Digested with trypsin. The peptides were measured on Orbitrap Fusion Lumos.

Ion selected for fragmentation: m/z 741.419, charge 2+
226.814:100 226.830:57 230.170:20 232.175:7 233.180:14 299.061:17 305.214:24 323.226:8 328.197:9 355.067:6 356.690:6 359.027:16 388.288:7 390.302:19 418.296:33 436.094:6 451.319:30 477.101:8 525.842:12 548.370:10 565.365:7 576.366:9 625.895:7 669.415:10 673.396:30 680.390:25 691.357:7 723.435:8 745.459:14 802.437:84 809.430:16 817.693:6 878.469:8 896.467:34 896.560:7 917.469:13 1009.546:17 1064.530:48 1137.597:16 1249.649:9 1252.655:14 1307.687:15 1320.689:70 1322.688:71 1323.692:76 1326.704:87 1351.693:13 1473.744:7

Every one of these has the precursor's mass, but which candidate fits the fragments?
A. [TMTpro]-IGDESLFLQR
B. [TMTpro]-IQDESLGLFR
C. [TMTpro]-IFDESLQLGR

C

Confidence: almost certain, 99%
Assignments: 305.214 -> cleaved tag, 328.197 -> y3-NH3, 390.302 -> a1, 418.296 -> b1, 565.365 -> b2, 673.396 -> y6, 680.390 -> b3, 802.437 -> y7, 809.430 -> b4, 896.467 -> b5, 917.469 -> y8, 1009.546 -> b6, 1064.530 -> y9, 1137.597 -> b7